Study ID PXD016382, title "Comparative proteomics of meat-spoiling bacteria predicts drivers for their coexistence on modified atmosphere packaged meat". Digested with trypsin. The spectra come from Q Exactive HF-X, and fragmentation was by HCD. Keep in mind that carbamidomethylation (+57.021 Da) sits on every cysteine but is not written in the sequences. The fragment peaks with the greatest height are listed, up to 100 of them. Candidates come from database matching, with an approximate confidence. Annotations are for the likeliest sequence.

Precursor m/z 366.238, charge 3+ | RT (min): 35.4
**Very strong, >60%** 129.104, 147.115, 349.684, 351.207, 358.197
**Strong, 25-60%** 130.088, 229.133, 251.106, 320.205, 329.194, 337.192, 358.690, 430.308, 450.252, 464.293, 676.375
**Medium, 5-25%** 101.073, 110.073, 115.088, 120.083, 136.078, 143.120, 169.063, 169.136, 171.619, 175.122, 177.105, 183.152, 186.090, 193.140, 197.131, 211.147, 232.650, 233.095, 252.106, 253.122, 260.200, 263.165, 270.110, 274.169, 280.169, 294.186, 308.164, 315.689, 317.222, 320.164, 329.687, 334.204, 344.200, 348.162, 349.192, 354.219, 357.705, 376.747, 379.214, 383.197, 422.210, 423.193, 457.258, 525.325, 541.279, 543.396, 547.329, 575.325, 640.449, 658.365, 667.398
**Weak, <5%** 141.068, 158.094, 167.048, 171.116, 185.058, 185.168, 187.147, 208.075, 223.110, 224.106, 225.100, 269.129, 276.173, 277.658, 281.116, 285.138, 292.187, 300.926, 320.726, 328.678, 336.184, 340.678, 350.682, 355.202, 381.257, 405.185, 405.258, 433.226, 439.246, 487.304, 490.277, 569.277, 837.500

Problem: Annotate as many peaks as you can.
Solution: 147.115 y1 +K | 260.200 y2 +L | 317.222 y3 +G | 430.308 y4 +L | 543.396 y5 +L | 640.449 y6 +P | 320.726 y6²⁺ | 171.619 b3²⁺ +GKR | 457.258 b4 +D | 229.133 b4²⁺ | 277.658 b5²⁺ +P | 667.398 b6 +L | 334.204 b6²⁺ | 837.500 b8 +LG | 129.104 y1-H2O | 130.088 y1-NH3 | 439.246 b4-H2O

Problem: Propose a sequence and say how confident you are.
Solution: GKRDPLLGLK
P(correct): 99%

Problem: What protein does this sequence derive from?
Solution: DNA-directed RNA polymerase subunit beta' (rpoC, A0A2R7ZTM7, Carnobacterium divergens), residues 1154 to 1163; it is shared, with other genes numbering 1.

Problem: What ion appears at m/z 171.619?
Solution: The m/z 171.619 peak is b3²⁺, meaning the first 3 residues (GKR), charge 2+.